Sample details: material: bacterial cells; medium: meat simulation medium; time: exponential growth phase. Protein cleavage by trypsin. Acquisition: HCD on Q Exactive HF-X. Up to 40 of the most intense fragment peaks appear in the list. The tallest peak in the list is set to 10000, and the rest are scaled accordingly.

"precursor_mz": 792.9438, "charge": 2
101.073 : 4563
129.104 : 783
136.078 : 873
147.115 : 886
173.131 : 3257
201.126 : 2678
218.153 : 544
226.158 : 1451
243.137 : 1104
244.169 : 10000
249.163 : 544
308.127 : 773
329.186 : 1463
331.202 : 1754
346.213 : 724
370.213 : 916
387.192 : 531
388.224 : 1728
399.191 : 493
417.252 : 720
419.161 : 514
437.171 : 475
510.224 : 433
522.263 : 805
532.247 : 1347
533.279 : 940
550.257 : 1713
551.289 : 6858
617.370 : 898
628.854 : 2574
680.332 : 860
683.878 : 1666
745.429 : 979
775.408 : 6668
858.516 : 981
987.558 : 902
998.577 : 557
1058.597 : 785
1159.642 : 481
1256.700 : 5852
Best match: SLQPTAEIQSLAAQK - confident
Elemental formula: C68H117N19O24
Monoisotopic mass: 1583.8519 Da
Precursor mass error: +13.3 ppm
Intensity explained: 43%
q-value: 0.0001
Precursor neutral mass: 1583.873 Da
Ion assignments: 1256.700 -> y12; 101.073 -> immonium Q; 173.131 -> a2; 201.126 -> b2; 628.854 -> y12 2+; 683.878 -> y13-H2O 2+; 329.186 -> b3; 858.516 -> y8; 745.429 -> y7; 987.558 -> y9; 617.370 -> y6; 147.115 -> y1; 1058.597 -> y10; 129.104 -> y1-H2O; 346.213 -> y3; 417.252 -> y4; 399.191 -> int(PTAE); 1159.642 -> y11